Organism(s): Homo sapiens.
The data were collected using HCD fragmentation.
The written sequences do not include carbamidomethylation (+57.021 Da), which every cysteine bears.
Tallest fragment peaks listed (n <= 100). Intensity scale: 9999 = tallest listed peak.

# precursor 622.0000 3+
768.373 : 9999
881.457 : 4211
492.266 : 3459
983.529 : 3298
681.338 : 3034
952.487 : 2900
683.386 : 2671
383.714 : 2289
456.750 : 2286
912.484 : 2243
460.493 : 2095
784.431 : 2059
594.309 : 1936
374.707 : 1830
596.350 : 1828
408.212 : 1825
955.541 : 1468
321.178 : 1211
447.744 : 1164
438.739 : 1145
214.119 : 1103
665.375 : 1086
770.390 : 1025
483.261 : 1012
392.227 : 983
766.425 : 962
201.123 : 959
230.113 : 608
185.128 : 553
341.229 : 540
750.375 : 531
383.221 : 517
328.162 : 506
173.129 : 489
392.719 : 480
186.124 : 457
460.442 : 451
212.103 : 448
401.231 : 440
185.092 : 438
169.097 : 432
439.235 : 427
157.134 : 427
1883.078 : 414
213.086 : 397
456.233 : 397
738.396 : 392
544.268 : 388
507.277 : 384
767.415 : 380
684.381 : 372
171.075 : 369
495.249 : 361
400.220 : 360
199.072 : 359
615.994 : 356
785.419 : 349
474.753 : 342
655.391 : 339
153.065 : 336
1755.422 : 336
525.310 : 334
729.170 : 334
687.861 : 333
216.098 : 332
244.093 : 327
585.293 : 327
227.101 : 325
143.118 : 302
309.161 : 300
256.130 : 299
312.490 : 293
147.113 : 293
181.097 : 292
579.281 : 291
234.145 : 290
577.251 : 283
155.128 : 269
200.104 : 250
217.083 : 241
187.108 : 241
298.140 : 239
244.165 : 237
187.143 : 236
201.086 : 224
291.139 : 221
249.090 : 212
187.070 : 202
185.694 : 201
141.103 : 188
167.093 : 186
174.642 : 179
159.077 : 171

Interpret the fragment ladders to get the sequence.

The neutral mass is 1862.978 Da for the 3+ precursor at m/z 622.0000.

y ions read from the C-terminal end; the starting point is water plus a proton (19.018):
y1 147.113: +128.095 = K
y2 234.145: +87.032 = S
y3 321.178: +87.033 = S
y4 408.212: +87.034 = S
y5 507.277: +99.065 = V
y6 594.309: +87.032 = S
y7 681.338: +87.029 = S
y8 768.373: +87.035 = S
y9 881.457: +113.084 = L/I
y10 952.487: +71.030 = A
What is left from the last y ion to MH+: 911.50 = a gap, not read here

b series, N-terminal end first, starting from the mass of a proton (1.007):
b2 185.128: +184.121 = perhaps A + L/I (order unknown)
b3 341.229: +156.101 = R
b5 525.310: +184.081 = perhaps P + S (order unknown)
b6 596.350: +71.040 = A
b7 683.386: +87.036 = S
b8 784.431: +101.045 = T
b9 912.484: +128.053 = Q
b10 983.529: +71.045 = A

Putting the steps together: {184.121}R{184.081}ASTQALSSSVSSSK. This is not a full sequence. I and L are not distinguished.

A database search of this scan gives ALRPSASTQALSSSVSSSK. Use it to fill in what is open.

184.121 = AL (calculated 184.121)
184.081 = PS (calculated 184.085)
The whole peptide comes to 1862.970 Da, against 1862.978 measured.

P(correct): 99%
What each peak is: y1 = 147.11; a2 = 157.13; internal SA = 159.08; internal SV-H2O = 169.10; internal LS-CO = 173.13; internal PS = 185.09; b2 = 185.13; internal SV = 187.11; internal QA = 200.10; internal LS = 201.12; internal TQ-H2O = 212.10; internal TQ = 230.11; y2 = 234.15; internal PSA = 256.13; y3 = 321.18; b3 = 341.23; b8-H2O^2 = 383.71; b8^2 = 392.72; internal QALS = 400.22; y4 = 408.21; b9-H2O^2 = 447.74; b9^2 = 456.75; b10-H2O^2 = 483.26; b10^2 = 492.27; y5 = 507.28; b5 = 525.31; y6 = 594.31; b6 = 596.35; p-H2O^3 = 615.99; a7 = 655.39; b7-H2O = 665.38; y7 = 681.34; b7 = 683.39; y8-H2O = 750.38; b8-H2O = 766.43; b8-NH3 = 767.42; y8 = 768.37; b8 = 784.43; y9 = 881.46; b9 = 912.48; y10 = 952.49; b10 = 983.53